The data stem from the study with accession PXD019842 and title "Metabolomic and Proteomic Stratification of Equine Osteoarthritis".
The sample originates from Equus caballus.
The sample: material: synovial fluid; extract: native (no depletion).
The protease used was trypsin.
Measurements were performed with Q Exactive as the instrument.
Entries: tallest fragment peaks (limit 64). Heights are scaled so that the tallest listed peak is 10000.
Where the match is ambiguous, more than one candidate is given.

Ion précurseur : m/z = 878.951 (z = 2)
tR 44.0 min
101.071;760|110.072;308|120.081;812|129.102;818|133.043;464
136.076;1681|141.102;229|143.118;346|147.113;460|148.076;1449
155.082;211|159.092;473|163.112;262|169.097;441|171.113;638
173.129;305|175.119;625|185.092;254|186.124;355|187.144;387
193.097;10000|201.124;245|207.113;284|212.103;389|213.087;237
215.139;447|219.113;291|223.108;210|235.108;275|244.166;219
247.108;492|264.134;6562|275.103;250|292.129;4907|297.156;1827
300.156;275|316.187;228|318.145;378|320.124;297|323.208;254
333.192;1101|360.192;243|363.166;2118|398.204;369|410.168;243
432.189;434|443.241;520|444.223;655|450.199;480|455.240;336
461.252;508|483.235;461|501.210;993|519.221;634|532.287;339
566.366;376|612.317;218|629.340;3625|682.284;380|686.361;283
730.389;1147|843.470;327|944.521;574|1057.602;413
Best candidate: (cam)-YAASSYLTLTPAQWK [leaning, 75%]
Observed mass: 1755.887 Da
Fragment annotation: {"imm Q": 101.07, "y1-H2O": 129.10, "imm Y": 136.08, "internal PA-CO": 141.10, "y1": 147.11, "imm W": 159.09, "internal PA": 169.10, "internal LT-CO": 187.14, "a1": 193.10, "internal LT": 215.14, "a2": 264.13, "b2": 292.13, "internal PAQ": 297.16, "internal TLT": 316.19, "y2": 333.19, "b3": 363.17, "internal TPAQ": 398.20, "b4-H2O": 432.19, "y3-H2O": 443.24, "y3-NH3": 444.22, "b4": 450.20, "y3": 461.25, "internal PAQW": 483.24, "b5-H2O": 519.22, "y4": 532.29, "y5-NH3": 612.32, "y5": 629.34, "b6-H2O": 682.28, "y6": 730.39, "y7": 843.47, "y8": 944.52, "y9": 1057.60}